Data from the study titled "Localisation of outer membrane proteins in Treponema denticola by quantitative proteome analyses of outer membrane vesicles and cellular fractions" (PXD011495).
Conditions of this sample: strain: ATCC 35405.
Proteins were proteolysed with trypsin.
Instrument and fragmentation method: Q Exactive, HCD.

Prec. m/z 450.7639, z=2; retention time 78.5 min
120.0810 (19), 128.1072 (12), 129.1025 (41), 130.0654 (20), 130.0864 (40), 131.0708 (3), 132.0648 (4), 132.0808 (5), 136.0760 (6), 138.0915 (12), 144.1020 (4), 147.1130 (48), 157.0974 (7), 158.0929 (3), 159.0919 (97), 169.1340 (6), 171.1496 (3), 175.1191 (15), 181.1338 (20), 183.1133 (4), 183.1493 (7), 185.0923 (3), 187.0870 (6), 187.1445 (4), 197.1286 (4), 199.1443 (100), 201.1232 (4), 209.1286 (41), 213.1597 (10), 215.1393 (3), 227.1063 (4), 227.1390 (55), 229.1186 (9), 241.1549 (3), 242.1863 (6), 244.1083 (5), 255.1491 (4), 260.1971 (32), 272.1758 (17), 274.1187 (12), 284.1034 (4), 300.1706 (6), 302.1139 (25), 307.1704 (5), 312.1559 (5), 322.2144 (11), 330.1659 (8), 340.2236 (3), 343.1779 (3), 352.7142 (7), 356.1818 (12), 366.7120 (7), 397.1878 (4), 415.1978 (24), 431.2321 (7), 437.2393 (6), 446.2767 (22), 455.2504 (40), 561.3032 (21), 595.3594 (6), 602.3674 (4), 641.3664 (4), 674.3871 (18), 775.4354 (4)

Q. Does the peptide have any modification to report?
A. Yes, the peptide carries an acetaldehyde adduct on the N-terminus.

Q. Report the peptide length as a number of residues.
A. The peptide has 7 residues.

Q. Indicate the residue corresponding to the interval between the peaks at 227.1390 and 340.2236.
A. That is a gap of 113.0846, so it matches leucine or isoleucine (L/I) (residue mass 113.0841).

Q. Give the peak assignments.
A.
  199.1443 a2+
  159.0919 Imm-W
  227.1390 b2+
  147.1130 y1+
  209.1286 b2-H2O+
  129.1025 y1-H2O+
  130.0864 y1-NH3+
  455.2504 b4+
  260.1971 y2+
  302.1139 int. DW
  415.1978 int. IDW
  446.2767 y3+
  561.3032 y4+
  674.3871 y5+
  272.1758 int. WL-CO
  274.1187 int. DW-CO
  322.2144 b3-H2O+
  229.1186 int. ID
  330.1659 int. TID
  437.2393 b4-H2O+
  242.1863 y2-H2O+
  300.1706 int. WL
  312.1559 int. TID-H2O
  187.1445 int. TI-CO
  201.1232 int. ID-CO
  197.1286 int. TI-H2O
  775.4354 y6+
  215.1393 int. TI
  340.2236 b3+

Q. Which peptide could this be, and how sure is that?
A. (+26)-VTIDWLK [0.90]

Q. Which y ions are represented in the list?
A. y1, y2, y3, y4, y5 and y6.

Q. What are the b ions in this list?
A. b2, b3 and b4.

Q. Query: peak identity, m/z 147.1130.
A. The peak at m/z 147.1130 is assigned to y1+, which represents the last residue (K), charge 1+.